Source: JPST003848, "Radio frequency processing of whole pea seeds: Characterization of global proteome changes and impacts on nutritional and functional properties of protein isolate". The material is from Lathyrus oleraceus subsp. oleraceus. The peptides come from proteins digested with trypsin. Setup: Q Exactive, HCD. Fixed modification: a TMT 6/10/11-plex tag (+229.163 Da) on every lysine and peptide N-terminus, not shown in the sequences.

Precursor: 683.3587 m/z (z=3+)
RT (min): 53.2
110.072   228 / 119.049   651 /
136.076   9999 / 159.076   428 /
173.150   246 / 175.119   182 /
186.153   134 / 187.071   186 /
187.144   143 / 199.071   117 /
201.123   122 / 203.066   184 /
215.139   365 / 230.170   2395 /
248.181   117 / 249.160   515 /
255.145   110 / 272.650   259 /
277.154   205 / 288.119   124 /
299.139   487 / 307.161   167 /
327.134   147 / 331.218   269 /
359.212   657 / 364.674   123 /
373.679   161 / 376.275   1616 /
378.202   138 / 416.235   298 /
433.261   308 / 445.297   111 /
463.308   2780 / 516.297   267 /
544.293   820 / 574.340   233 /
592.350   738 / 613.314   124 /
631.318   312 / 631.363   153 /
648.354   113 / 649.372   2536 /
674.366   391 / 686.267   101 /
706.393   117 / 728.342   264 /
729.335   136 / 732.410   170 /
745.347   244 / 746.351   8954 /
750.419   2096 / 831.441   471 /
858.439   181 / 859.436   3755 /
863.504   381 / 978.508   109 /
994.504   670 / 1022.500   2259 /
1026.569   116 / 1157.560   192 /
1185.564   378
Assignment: EGQSDIYYITGESK (99%)
Precursor error: +1.3 ppm; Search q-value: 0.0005; Neutral mass: 2047.054 Da; Stretches of unproven order: none
Peak labels: 136.076 imm. Y, 159.076 internal TG, 187.071 internal GE, 187.144 internal IT-CO, 203.066 internal SD, 215.139 internal IT, 230.170 tag ion, 249.160 internal IY-CO, 277.154 internal IY, 288.119 internal TGE, 299.139 internal YY-CO, 327.134 internal YY, 331.218 a1+, 359.212 b1+, 376.275 y1+, 378.202 internal YIT, 416.235 b2+, 445.297 y2-H2O+, 463.308 y2+, 516.297 a3+, 544.293 b3+, 574.340 y3-H2O+, 592.350 y3+, 613.314 b4-H2O+, 631.318 b4+, 631.363 y4-H2O+, 649.372 y4+, 728.342 b5-H2O+, 732.410 y5-H2O+, 746.351 b5+, 750.419 y5+, 831.441 a6+, 859.436 b6+, 863.504 y6+, 994.504 a7+, 1022.500 b7+, 1026.569 y7+, 1157.560 a8+, 1185.564 b8+